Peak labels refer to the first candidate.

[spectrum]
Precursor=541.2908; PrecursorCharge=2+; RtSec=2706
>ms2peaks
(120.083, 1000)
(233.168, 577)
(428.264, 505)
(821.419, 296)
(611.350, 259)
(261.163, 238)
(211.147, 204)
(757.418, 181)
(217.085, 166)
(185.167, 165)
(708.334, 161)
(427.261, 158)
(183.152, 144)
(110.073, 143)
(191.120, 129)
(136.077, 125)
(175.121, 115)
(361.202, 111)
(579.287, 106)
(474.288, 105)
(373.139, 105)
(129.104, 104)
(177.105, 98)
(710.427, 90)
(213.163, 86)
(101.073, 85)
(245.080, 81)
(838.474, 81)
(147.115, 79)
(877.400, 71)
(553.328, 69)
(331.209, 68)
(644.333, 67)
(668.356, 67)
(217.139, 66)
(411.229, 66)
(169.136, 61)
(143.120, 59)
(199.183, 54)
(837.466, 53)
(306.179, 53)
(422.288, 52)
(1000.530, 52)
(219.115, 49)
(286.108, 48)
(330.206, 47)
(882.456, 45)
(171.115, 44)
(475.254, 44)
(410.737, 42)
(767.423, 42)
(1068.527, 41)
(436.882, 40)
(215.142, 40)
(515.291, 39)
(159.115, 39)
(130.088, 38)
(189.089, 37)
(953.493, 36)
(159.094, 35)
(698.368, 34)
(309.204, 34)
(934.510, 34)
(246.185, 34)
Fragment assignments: y1 147.115; y2 246.185; y5 579.287; y6 708.334; y7 821.419; y8 934.510; b2 261.163; y1-H2O 129.104; y1-NH3 130.088; y5-CH4SO 515.291; y6-CH4SO 644.333; y7-CH4SO 757.418; a2 233.168; imm F 120.083
Rank 1: FLLEGM(ox)EVK (99%)
Mods: oxidation on M6
Calculated mass: 1080.5525 Da
Precursor error: +13.4 ppm
Share of listed intensity explained: 40%
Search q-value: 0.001

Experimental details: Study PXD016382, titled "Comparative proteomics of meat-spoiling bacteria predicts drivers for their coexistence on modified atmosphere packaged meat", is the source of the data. Conditions of this sample: material: bacterial cells; medium: meat simulation medium; time: exponential growth phase. The digest was prepared with trypsin. MS instrument: Q Exactive HF-X | fragmentation: HCD.